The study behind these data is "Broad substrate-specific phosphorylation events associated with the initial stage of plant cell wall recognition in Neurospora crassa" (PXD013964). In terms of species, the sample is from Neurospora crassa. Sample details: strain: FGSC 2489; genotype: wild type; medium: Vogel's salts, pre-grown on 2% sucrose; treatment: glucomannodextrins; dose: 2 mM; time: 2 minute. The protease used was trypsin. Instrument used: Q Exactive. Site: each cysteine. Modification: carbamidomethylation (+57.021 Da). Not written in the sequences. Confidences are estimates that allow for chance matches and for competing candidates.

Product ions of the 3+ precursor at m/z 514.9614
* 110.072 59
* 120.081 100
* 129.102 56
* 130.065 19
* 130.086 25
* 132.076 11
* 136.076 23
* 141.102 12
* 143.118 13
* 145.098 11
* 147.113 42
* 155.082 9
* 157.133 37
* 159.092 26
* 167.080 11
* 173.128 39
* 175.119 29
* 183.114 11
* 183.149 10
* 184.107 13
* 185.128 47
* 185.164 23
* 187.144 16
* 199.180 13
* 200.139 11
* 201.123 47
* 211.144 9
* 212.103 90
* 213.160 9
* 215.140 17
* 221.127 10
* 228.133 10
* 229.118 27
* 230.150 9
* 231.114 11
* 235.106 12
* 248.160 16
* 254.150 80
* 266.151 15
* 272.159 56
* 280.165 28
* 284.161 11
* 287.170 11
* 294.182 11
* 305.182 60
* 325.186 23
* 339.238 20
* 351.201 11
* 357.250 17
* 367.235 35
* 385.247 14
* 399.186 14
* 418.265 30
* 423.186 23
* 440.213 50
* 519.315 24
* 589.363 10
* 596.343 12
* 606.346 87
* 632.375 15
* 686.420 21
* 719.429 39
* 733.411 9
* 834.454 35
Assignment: IASIPNIDISTIGTK
Chance of being right: 99%
Mods: none; Molecular formula: C68H119N17O23; Theoretical neutral mass: 1541.8665 Da; Precursor mass error: -2.7 ppm; Bonds covered: 12 of 14; Protein: Phosphoglucomutase (NCU10058, Q7SCJ9); Position in protein: 156-170; Protein's organism: Neurospora crassa; Measured neutral mass: 1541.862 Da
Fragment assignments:
129.102  y1-H2O
130.086  y1-NH3
147.113  y1
157.133  a2
183.149  int. IP-CO
184.107  int. PN-CO
185.128  b2
187.144  int. TI-CO
200.139  int. NI-CO
201.123  y4-NH3²⁺
211.144  int. IP
212.103  int. PN
215.140  int. TI
228.133  int. NI
229.118  int. ID
230.150  y2-H2O
248.160  y2
254.150  b3-H2O
272.159  b3
287.170  y3-H2O
305.182  y3
325.186  int. IPN
357.250  a4
367.235  b4-H2O
385.247  b4
418.265  y4
440.213  int. PNID
519.315  y5
596.343  b6
606.346  y6
719.429  y7
834.454  y8